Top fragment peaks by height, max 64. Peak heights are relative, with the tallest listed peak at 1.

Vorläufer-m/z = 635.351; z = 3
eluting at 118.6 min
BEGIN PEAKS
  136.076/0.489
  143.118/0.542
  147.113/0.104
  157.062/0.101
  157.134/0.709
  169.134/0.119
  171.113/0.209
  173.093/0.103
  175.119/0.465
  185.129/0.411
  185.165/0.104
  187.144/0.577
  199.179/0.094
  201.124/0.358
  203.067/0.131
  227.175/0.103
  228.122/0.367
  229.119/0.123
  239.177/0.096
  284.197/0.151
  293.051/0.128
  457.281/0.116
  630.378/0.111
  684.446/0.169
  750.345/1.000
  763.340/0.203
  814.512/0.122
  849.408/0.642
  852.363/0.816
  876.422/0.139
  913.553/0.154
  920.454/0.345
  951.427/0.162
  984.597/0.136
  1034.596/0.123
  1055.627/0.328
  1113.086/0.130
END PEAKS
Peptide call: KVLLMVTAGAAVDSMLER (90%)
PTMs: none | Monoisotopic mass: 1903.0271 Da | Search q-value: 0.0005 | Protein match: 6-phosphogluconate dehydrogenase, decarboxylating (gnd, Q1DDR1) | Residues the ladder does not order: K1-V6, T7-G9, D13-E17
What each peak is: 175.119: y1 | 457.281: b9²⁺ | 684.446: b6 | 750.345: y6 | 849.408: y7 | 913.553: b9 | 920.454: y8 | 984.597: b10 | 1055.627: b11

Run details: Sample species: Myxococcus xanthus DK 1622. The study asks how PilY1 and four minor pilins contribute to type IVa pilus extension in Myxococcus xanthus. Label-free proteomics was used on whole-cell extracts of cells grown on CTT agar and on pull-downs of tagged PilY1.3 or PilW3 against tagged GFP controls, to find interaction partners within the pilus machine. Proteins were cut into peptides with trypsin. Spectrometer: Q Exactive.